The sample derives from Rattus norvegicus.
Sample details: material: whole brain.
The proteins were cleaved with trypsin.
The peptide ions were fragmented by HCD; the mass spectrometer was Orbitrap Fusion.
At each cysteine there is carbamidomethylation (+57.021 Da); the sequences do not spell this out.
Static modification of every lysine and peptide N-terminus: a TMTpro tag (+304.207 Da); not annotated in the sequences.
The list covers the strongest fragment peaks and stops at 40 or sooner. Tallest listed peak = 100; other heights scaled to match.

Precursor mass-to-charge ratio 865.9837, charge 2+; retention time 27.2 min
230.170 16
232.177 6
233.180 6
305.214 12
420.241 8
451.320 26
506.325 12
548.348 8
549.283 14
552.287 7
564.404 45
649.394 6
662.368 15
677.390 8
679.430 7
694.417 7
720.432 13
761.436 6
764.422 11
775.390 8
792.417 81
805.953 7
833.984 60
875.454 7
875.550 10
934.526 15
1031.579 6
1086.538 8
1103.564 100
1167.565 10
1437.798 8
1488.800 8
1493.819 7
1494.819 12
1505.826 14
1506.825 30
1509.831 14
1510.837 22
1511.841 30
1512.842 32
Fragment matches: y1 +K = 451.32, y2 +I = 564.40, y3 +D = 679.43, b2 +SR = 548.35, b3 +E = 677.39, b4 +D = 792.42, b7 +M[Oxidation]ID = 1167.57, y5-CH4SO = 875.55, b4-NH3 = 775.39, b5-CH4SO = 875.45, b7-CH4SO = 1103.56, a3 = 649.39, a4 = 764.42, parent-CH4SO++ = 833.98, whole tag = 305.21
Best candidate: SREDM[Oxidation]IDIK
Reliability: confident, 99%
Molecular formula: C61[13C]14H129N15[15N]4O24S
Theoretical neutral mass: 1729.9530 Da
Cleavages seen: 6 of 8
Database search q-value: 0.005